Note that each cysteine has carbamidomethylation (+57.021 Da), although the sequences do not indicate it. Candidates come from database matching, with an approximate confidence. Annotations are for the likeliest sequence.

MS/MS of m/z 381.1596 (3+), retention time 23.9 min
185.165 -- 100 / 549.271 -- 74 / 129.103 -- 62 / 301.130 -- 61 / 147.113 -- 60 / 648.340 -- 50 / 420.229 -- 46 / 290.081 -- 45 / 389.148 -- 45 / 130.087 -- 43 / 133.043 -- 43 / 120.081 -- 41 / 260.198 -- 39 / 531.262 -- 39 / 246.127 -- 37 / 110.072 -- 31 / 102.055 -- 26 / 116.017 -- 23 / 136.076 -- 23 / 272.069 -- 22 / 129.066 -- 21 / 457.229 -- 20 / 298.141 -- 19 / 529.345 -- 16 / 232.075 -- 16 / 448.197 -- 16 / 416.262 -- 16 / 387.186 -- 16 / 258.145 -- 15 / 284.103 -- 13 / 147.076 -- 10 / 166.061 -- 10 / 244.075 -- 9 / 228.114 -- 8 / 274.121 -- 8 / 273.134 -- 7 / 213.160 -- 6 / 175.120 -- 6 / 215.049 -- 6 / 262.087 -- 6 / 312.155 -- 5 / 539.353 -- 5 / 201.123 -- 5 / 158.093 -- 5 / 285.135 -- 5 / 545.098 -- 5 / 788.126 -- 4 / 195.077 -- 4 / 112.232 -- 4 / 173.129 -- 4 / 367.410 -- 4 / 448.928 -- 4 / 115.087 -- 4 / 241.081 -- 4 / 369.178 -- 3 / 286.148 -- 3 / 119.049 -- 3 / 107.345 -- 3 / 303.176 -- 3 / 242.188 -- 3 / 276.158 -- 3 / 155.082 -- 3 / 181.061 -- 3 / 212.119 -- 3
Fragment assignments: 102.055 is imm. E | 110.072 is imm. H | 120.081 is imm. F | 129.103 is y1-H2O | 130.087 is y1-NH3 | 133.043 is imm. C(cam) | 136.076 is imm. Y | 147.113 is y1 | 258.145 is y2-H2O | 273.134 is a2 | 276.158 is y2 | 301.130 is b2 | 387.186 is y3-H2O | 448.197 is b3
Possible sequences:
  YHFCEEEK: 90%
Mods: only the fixed ones
Molecular formula: C50H68N12O17S
Calculated mass: 1140.4546 Da
Share of listed intensity explained: 36%
Bonds covered: 4 of 7
Precursor neutral mass: 1140.457 Da
Residues the ladder does not order: Y1-H2, C4-E6

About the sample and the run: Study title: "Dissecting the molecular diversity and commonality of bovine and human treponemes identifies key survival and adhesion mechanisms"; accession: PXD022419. Conditions of this sample: organism: Treponema pedis; material: cell pellet. The digest was prepared with trypsin. Instrument of acquisition: Q Exactive.